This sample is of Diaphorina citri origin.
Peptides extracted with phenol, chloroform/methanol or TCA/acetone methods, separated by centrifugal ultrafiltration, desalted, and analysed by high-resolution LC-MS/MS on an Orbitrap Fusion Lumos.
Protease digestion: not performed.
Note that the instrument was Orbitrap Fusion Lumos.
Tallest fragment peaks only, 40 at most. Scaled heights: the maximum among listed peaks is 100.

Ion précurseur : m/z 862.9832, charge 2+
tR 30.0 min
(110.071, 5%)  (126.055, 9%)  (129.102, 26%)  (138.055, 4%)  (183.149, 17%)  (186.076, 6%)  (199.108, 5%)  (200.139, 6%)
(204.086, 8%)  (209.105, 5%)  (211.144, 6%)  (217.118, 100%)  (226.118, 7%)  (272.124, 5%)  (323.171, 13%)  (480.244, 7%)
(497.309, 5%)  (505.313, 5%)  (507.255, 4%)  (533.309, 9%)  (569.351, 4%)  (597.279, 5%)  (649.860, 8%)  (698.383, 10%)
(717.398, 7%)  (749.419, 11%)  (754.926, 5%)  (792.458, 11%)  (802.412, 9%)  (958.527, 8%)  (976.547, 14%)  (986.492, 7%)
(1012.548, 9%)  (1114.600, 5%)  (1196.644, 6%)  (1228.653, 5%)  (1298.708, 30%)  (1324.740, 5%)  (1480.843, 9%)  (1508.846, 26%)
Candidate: IAKPSPPTPSPPQPIPT - 0.90
Molecular formula: C80H129N19O23 | Theoretical neutral mass: 1723.9509 Da | Explained intensity: 71% | Stretches of unproven order: I1-S5, P6-T8, P9-S10, P11-Q13, P16-T17
Peak identities: internal PI-CO = 183.149, y2-H2O = 199.108, internal AK = 200.139, internal PI = 211.144, y2 = 217.118, internal PQ = 226.118, internal PPQ = 323.171, internal PSPPT = 480.244, b5 = 497.309, internal PSPPQ = 507.255, internal PPQPI = 533.309, b13^2+ = 649.860, b14^2+ = 698.383, y7 = 749.419, b15^2+ = 754.926, b8 = 792.458, b10-H2O = 958.527, b10 = 976.547, y12 = 1228.653, b13 = 1298.708, a15 = 1480.843, b15 = 1508.846